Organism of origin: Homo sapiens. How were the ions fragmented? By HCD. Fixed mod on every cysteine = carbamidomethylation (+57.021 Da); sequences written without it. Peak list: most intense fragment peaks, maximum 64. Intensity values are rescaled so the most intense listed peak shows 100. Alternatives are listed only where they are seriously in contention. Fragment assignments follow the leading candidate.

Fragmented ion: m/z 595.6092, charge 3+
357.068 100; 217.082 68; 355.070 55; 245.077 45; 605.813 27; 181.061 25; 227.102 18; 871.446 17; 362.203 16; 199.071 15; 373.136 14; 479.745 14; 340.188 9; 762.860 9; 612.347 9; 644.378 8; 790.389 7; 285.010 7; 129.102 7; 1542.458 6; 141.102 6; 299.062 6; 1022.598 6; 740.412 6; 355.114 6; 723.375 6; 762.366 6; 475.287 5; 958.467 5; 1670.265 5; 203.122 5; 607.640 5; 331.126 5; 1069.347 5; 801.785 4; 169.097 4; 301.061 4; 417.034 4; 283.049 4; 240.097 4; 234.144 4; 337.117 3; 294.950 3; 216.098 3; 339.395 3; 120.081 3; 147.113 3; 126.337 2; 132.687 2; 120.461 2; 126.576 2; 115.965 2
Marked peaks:
147.113,y1 +K
234.144,y2 +S
362.203,y4 +GA
475.287,y5 +L
612.347,y6 +H
740.412,y7 +Q
871.446,y8 +M
605.813,y11^2 +PEL
245.077,b2 +DE
373.136,b3 +Q
129.102,y1-18
723.375,y7-17
762.366,y14-17^2
217.082,a2
216.098,GAS internal
331.126,QSD internal
340.188,PEL internal
Call: DEQSDPELMQHLGASK
Estimated confidence: almost certain, 99%
Modifications: none | Precursor mass error: +0.6 ppm | Explained intensity: 41% | Backbone bonds with an ion: 10 of 15